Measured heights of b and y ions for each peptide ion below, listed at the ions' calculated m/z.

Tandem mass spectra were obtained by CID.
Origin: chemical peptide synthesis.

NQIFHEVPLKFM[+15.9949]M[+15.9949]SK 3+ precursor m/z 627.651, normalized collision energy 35
191.094	1	y3(2+)
234.145	1	y2
243.109	12	b2
338.146	3	y5(2+)
356.193	13	b3
381.180	1	y3
385.185	1	b6(2+)
402.193	2	y6(2+)
434.719	2	b7(2+)
458.735	1	y7(2+)
483.246	3	b8(2+)
503.261	3	b4
507.262	27	y8(2+)
528.216	3	y4
539.788	2	b9(2+)
556.796	17	y9(2+)
603.835	3	b10(2+)
621.317	6	y10(2+)
640.320	2	b5
675.284	13	y5
677.369	2	b11(2+)
689.846	35	y11(2+)
750.887	1	b12(2+)
763.381	90	y12(2+)
769.363	12	b6
803.379	10	y6
819.923	100	y13(2+)
868.431	19	b7
883.952	2	y14(2+)
916.463	2	y7
965.484	1	b8
1013.516	9	y8
1078.568	7	b9
1112.584	2	y9
1206.663	1	b10
1241.627	1	y10
1378.686	1	y11

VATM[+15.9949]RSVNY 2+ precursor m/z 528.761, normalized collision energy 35
171.113	5	b2
182.081	12	y1
272.160	3	b3
288.152	2	b5(2+)
296.124	33	y2
381.202	9	b7(2+)
393.184	3	y6(2+)
395.193	6	y3
419.196	3	b4
438.224	100	b8(2+)
443.708	52	y7(2+)
479.227	10	y8(2+)
482.225	5	y4
575.297	6	b5
638.326	8	y5
662.329	8	b6
761.397	55	b7
785.361	8	y6
875.440	13	b8
886.409	16	y7
957.446	2	y8

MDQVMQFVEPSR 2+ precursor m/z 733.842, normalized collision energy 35
247.075	2	b2
262.151	1	y2
359.204	87	y3
375.133	11	b3
474.202	13	b4
488.246	100	y4
497.245	1	y8(2+)
587.315	32	y5
605.242	20	b5
610.808	9	y10(2+)
668.322	3	y11(2+)
734.383	1	y6
862.442	43	y7
880.369	18	b7
979.438	79	b8
993.482	46	y8
1092.551	13	y9
1108.480	81	b9
1220.609	2	y10
1292.565	3	b11
1335.636	1	y11

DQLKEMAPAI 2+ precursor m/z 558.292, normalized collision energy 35
203.139	2	y2
244.093	9	b2
300.192	61	y3
357.177	5	b3
371.229	19	y4
373.181	2	b6(2+)
380.207	1	y7(2+)
408.700	2	b7(2+)
457.226	20	b8(2+)
485.272	7	b4
492.745	53	b9(2+)
500.778	16	y9(2+)
502.269	9	y5
614.314	3	b5
631.312	6	y6
745.355	21	b6
759.407	11	y7
816.392	100	b7
872.491	15	y8
913.445	1	b8
984.482	11	b9
1000.550	1	y9

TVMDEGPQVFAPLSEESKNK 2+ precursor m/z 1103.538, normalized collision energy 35
332.164	1	b3
389.251	1	y3
447.191	3	b4
476.283	8	y4
576.233	3	b5
605.325	8	y5
625.325	2	y11(2+)
633.255	4	b6
730.308	2	b7
734.368	6	y6
787.415	3	y14(2+)
815.925	15	y15(2+)
821.400	18	y7
858.366	5	b8
880.447	38	y16(2+)
934.484	5	y8
937.960	9	y17(2+)
957.435	20	b9
1003.480	37	y18(2+)
1031.537	100	y9
1175.540	10	b11
1249.642	74	y11
1272.593	1	b12
1348.711	16	y12
1385.677	3	b13
1472.709	1	b14
1476.769	1	y13
1573.822	21	y14
1601.752	1	b15
1630.844	16	y15
1730.794	2	b16
1759.886	2	y16
1817.826	1	b17
1874.913	2	y17
1945.921	2	b18

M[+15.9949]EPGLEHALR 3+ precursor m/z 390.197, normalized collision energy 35
175.119	1	y1
180.124	1	y3(2+)
248.653	10	y4(2+)
277.085	11	b2
288.203	2	y2
313.174	17	y5(2+)
359.240	6	y3
398.227	5	y7(2+)
405.676	1	b7(2+)
431.159	1	b4
441.195	1	b8(2+)
446.754	100	y8(2+)
496.299	2	y4
544.244	1	b5
625.342	1	y5
673.286	1	b6
738.426	1	y6
795.447	1	y7

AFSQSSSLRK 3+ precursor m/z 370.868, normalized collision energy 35
147.113	1	y1
208.653	1	y3(2+)
219.113	13	b2
252.169	1	y4(2+)
295.685	1	y5(2+)
303.214	1	y2
306.145	1	b3
339.201	1	y6(2+)
403.230	1	y7(2+)
416.298	1	y3
434.203	1	b4
446.746	100	y8(2+)
482.746	1	b9(2+)
503.330	1	y4
520.280	6	y9(2+)
521.235	5	b5
590.362	1	y5
677.394	1	y6
805.453	1	y7

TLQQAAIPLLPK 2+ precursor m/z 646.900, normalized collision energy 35
215.139	2	b2
244.166	23	y2
343.198	4	b3
357.250	7	y3
376.257	1	y7(2+)
470.334	2	y4
471.256	7	b4
475.805	1	y9(2+)
539.835	48	y10(2+)
542.293	21	b5
567.386	100	y5
596.377	4	y11(2+)
613.330	16	b6
680.471	24	y6
726.414	56	b7
751.508	44	y7
822.545	19	y8
823.467	9	b8
936.551	13	b9
950.603	20	y9
1049.635	54	b10
1078.662	6	y10
1146.688	2	b11

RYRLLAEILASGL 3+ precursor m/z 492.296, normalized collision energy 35
189.123	5	y2
238.640	1	b3(2+)
276.155	7	y3
295.182	1	b4(2+)
347.193	2	y4
387.243	1	b6(2+)
451.764	1	b7(2+)
460.277	1	y5
476.273	2	b3
508.306	3	b8(2+)
564.848	9	b9(2+)
573.361	1	y6
600.367	25	b10(2+)
643.883	28	b11(2+)
659.890	1	y12(2+)
672.393	100	b12(2+)
773.440	1	y8
773.478	1	b6
886.524	1	y9